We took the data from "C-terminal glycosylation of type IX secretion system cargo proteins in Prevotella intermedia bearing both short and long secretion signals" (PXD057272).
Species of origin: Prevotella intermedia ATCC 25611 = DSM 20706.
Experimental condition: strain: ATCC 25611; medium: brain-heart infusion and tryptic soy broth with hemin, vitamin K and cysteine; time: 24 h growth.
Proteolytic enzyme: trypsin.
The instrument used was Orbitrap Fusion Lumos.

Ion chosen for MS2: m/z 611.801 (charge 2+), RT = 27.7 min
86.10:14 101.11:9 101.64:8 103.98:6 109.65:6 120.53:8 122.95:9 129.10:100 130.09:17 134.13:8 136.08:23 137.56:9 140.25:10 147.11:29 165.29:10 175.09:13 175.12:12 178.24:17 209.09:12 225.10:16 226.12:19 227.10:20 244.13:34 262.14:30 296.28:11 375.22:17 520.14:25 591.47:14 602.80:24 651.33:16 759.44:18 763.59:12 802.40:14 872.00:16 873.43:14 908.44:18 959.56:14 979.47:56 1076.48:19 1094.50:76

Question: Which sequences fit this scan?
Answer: KN[Deamidated]AAGEFELDK
Probability: 99%

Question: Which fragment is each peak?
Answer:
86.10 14 imm(L/I)
101.11 9 a1
101.64 8 ?
103.98 6 ?
109.65 6 ?
120.53 8 ?
122.95 9 ?
129.10 100 y1-H2O
130.09 17 y1-NH3
134.13 8 ?
136.08 23 ?
137.56 9 ?
140.25 10 ?
147.11 29 y1
165.29 10 ?
175.09 13 ?
175.12 12 ?
178.24 17 ?
209.09 12 ?
225.10 16 ?
226.12 19 b2-H2O
227.10 20 b2-NH3
244.13 34 b2
262.14 30 y2
296.28 11 ?
375.22 17 y3
520.14 25 ?
591.47 14 ?
602.80 24 precursor-H2O^2
651.33 16 y5
759.44 18 ?
763.59 12 ?
802.40 14 ?
872.00 16 ?
873.43 14 ?
908.44 18 y8
959.56 14 ?
979.47 56 y9
1076.48 19 b10
1094.50 76 y10

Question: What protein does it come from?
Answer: SusC/RagA family protein (CTM46_02920, A0A2D3LIW4), residues 883 to 893 (shared; other genes: 6).

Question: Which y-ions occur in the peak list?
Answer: y1, y2, y3, y5, y8, y9 and y10.